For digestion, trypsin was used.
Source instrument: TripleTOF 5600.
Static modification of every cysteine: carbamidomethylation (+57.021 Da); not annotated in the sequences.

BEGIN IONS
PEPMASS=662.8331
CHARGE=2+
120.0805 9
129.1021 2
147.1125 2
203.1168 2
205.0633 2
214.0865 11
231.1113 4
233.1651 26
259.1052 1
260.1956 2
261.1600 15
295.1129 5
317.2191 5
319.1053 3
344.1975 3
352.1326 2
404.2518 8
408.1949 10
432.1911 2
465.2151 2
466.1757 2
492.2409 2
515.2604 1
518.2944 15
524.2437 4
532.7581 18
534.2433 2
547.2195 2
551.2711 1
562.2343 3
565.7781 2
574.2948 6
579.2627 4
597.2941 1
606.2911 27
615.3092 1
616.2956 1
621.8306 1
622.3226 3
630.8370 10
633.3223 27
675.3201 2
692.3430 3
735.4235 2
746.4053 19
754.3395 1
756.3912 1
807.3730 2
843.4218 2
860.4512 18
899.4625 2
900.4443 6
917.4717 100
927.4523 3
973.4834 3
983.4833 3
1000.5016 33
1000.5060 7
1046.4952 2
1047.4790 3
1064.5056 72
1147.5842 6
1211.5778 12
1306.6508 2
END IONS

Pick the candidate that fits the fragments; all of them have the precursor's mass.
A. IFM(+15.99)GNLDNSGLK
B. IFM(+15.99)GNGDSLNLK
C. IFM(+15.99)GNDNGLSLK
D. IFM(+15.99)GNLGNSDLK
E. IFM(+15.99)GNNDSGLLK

Best fit: A

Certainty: 99%
Fragment annotation: immonium F = 120.0805 | y1-H2O+ = 129.1021 | y1+ = 147.1125 | int(M(+15.99)G) = 205.0633 | a2+ = 233.1651 | int(NSG) = 259.1052 | y2+ = 260.1956 | b2+ = 261.1600 | int(FM(+15.99)) = 295.1129 | y3+ = 317.2191 | int(M(+15.99)GN) = 319.1053 | b3-CH4SO+ = 344.1975 | int(FM(+15.99)G) = 352.1326 | y4+ = 404.2518 | b3+ = 408.1949 | int(M(+15.99)GNL) = 432.1911 | b4+ = 465.2151 | int(FM(+15.99)GN) = 466.1757 | b5-CH4SO+ = 515.2604 | y5+ = 518.2944 | y10-NH3++ = 524.2437 | y10++ = 532.7581 | b5-NH3+ = 562.2343 | y11-CH4SO++ = 574.2948 | b5+ = 579.2627 | y11++ = 606.2911 | y6-H2O+ = 615.3092 | y6-NH3+ = 616.2956 | precursor-CH4SO++ = 630.8370 | y6+ = 633.3223 | b6-NH3+ = 675.3201 | b6+ = 692.3430 | y7+ = 746.4053 | b7+ = 807.3730 | y8-NH3+ = 843.4218 | y8+ = 860.4512 | y9-H2O+ = 899.4625 | y9-NH3+ = 900.4443 | y9+ = 917.4717 | y10-CH4SO+ = 1000.5060 | y10-H2O+ = 1046.4952 | y10-NH3+ = 1047.4790 | y10+ = 1064.5056 | y11-CH4SO+ = 1147.5842 | y11+ = 1211.5778